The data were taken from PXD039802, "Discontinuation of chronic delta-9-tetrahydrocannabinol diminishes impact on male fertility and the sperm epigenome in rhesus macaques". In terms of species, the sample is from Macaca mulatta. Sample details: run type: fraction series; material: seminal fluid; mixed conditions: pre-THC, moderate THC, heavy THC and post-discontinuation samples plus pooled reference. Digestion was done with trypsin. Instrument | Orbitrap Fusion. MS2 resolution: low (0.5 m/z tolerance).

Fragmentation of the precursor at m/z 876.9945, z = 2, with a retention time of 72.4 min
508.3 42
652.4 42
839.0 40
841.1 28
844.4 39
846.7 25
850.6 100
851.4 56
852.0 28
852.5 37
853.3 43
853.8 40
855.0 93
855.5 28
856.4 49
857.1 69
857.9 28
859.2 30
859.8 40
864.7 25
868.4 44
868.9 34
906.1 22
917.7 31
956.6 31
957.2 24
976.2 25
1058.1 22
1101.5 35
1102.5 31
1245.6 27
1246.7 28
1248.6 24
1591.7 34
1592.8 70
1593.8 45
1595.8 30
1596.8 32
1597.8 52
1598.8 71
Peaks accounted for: 508.3 y2; 652.4 b3; 851.4 y5; 1101.5 y7; 1245.6 b8; 1248.6 y8
Candidate: [TMTpro]-SLFSYNTQGK[TMTpro] - 55%